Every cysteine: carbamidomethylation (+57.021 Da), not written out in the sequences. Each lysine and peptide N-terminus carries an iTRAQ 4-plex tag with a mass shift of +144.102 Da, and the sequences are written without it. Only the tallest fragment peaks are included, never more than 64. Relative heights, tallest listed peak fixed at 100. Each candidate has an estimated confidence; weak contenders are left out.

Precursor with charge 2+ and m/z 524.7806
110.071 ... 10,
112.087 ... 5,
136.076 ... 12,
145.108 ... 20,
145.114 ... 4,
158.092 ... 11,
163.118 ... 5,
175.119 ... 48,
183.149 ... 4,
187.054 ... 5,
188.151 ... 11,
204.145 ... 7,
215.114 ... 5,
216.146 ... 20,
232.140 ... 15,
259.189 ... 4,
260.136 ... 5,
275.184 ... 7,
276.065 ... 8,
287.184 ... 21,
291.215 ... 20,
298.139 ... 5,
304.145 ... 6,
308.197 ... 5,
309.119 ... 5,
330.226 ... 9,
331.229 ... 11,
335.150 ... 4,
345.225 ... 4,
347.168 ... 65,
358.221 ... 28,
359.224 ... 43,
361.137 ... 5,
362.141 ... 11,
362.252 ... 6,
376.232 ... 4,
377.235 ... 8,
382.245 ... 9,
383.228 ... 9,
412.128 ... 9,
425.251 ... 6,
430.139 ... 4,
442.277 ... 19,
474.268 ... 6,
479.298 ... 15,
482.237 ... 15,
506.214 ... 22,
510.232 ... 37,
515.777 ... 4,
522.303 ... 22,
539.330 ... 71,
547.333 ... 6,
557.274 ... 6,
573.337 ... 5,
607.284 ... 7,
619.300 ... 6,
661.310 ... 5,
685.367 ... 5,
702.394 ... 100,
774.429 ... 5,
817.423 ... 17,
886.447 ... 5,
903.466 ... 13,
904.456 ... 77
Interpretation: SDYPPLGR - 99%
PTMs: only the fixed ones | Theoretical neutral mass: 1047.5471 Da | Explained intensity: 51% | Source protein: Elongation factor 1-alpha 1 (Eef1a1, P10126) | Residues: 416-423 | Precursor neutral mass: 1047.547 Da
What each peak is:
175.119 y1
345.225 y3
442.277 y4
539.330 y5
702.394 y6
232.140 b1
347.168 b2
510.232 b3
607.284 b4
817.423 b6
158.092 y1-NH3
215.114 y2-NH3
425.251 y4-NH3
522.303 y5-NH3
685.367 y6-NH3
204.145 a1
482.237 a3
515.777 prec-H2O²⁺
308.197 int PPL
112.087 Imm-R-NH3
136.076 Imm-Y
145.108 tag ion

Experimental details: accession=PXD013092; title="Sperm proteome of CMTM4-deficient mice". Species: Mus musculus. Recorded for this sample: material: sperm; itraq mix: Cmtm4 knockout and wild type. Digestion of the proteins employed trypsin. MS used: Q Exactive.